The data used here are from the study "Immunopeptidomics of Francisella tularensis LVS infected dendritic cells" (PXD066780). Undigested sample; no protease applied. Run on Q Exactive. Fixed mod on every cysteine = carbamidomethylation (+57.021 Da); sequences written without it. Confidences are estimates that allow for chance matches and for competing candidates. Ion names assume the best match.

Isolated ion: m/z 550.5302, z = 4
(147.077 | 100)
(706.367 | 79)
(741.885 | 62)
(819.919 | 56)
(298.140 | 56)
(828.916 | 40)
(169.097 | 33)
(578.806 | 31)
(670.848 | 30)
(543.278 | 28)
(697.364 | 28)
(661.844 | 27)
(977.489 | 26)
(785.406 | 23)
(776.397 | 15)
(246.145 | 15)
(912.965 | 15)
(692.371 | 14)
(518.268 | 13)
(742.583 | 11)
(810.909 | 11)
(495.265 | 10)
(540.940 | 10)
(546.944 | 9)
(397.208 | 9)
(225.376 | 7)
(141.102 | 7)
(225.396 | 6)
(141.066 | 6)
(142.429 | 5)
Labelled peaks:
- 147.08: y1 +Q
- 246.15: y2 +V
- 543.28: y5 +PAE
- 578.81: b11++
- 670.85: b13++ +PS
- 706.37: b14++ +A
- 741.89: b15++ +A
- 785.41: b16++ +S
- 828.92: b17++ +S
- 912.97: b19++ +PA
- 977.49: b20++ +E
- 661.84: b13-H2O++
- 697.36: b14-H2O++
- 776.40: b16-H2O++
- 819.92: b17-H2O++
- 141.10: int(AP-CO)
- 169.10: int(AP)
- 298.14: int(PAE)
- 397.21: int(PAEV)
Putative IDs:
1. KSEEGKQRAAAPSAASSPAEVQ (prob. 0.90)
PTMs: none
Chemical formula: C90H151N29O35
Calculated mass: 2198.0927 Da
Intensity explained: 87%
Bonds covered: 9 of 21
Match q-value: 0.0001
Protein's organism: Mus musculus